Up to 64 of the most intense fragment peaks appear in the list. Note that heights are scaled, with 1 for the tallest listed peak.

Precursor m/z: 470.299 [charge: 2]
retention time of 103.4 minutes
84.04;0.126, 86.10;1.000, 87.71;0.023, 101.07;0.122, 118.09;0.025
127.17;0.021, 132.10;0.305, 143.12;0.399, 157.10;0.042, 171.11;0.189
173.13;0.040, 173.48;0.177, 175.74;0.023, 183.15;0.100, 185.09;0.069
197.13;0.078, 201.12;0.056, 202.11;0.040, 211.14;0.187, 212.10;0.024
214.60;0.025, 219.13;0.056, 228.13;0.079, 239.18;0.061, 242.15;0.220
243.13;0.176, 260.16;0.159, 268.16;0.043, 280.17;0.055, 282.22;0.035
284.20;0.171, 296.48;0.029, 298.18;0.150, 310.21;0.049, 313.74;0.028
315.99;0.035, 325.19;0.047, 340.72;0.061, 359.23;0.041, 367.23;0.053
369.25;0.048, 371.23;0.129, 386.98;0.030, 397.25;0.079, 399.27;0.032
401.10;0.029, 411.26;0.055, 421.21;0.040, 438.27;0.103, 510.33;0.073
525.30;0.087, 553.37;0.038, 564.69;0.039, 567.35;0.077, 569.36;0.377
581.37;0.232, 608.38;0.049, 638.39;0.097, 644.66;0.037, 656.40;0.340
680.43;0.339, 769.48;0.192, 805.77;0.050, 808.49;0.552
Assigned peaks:
132.10: y1
260.16: y2
359.23: y3
569.36: y5
656.40: y6
769.48: y7
171.11: b2
284.20: b3
371.23: b4
581.37: b6
680.43: b7
808.49: b8
242.15: y2-H2O
243.13: y2-NH3
638.39: y6-H2O
143.12: a2
553.37: a6
157.10: int(SP-CO)
173.13: int(IS-CO)
183.15: int(PL-CO)
185.09: int(SP)
201.12: int(IS)
211.14: int(PL)
228.13: int(VQ)
280.17: int(ISP-H2O)
298.18: int(ISP)
310.21: int(PLV)
397.25: int(SPLV)
411.26: int(LISP)
438.27: int(PLVQ)
84.04: immonium Q-NH3
86.10: immonium L/I
101.07: immonium Q
Sequence: GLISPLVQL (99%)
Mods: none; Chemical formula: C44H78N10O12; Theoretical neutral mass: 938.5801 Da; Matched intensity: 81%; Stretches of unproven order: G1-L2, P5-L6

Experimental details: Sample source (organism): Homo sapiens. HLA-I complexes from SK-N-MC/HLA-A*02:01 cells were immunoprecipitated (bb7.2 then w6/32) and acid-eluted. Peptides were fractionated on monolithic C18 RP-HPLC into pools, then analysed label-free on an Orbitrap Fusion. The workflow contained no protease digestion step. The mass spectrometer was Orbitrap Fusion.